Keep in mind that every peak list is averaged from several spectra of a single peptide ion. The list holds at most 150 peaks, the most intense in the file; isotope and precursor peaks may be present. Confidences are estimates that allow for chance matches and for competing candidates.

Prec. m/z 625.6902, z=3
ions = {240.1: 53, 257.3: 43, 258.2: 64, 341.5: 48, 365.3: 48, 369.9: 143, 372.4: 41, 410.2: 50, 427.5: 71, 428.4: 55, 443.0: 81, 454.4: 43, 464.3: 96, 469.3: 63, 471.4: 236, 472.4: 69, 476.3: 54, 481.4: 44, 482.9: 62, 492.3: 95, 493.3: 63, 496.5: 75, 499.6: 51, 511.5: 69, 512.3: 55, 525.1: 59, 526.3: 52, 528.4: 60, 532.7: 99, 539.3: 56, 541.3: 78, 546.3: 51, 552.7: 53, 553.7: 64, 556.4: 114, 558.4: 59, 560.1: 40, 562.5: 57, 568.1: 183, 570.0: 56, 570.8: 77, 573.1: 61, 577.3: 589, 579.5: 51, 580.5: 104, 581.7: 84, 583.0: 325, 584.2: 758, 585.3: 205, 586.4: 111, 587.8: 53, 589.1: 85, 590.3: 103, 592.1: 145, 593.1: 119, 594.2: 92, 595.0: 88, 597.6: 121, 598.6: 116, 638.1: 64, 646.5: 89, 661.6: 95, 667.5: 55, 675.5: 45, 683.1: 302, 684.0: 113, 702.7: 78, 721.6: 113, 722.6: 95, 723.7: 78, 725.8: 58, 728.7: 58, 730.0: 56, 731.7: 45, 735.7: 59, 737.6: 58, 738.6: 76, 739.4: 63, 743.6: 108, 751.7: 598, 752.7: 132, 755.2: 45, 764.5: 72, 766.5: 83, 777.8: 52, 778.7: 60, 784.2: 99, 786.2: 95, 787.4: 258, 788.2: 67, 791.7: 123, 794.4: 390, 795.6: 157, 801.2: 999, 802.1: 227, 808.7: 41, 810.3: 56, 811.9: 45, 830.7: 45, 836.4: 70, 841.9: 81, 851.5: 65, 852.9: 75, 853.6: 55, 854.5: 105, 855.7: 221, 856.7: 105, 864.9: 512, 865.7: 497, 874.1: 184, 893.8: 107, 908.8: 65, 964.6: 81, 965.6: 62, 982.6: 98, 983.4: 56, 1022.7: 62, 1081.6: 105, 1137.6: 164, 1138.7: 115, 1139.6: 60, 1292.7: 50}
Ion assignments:
* 801.2 = b14++
* 584.2 = b5
* 751.7 = b13++
* 577.3 = b15+++
* 864.9 = b15++
* 794.4 = b7
* 683.1 = b12++
* 471.4 = b4
* 585.3 = b5 isotope
* 1137.6 = b10
* 795.6 = b7 isotope
* 369.9 = y6++
* 1138.7 = b10 isotope
* 1081.6 = y9
* 982.6 = y8
* 646.5 = y11++
* 541.3 = y9++
* 472.4 = b4 isotope
* 258.2 = b2
* 1022.7 = b9
* 983.4 = y8 isotope
* 667.5 = y5
* 240.1 = b2-H2O
Candidate peptides:
1. RTNVIPIVEDARHVQK - secure, 99%
Molecular formula: C81H139N27O24
Theoretical neutral mass: 1874.0486 Da
Protein: rRNA 2'-O-methyltransferase fibrillarin (fib1, P35551)
Residues the ladder does not order: R1-T2, N3-V4, P6-I7

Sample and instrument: Sample organism: Schizosaccharomyces pombe. Fragmentation | CID. The fragment scans are low resolution (about ±0.5 m/z).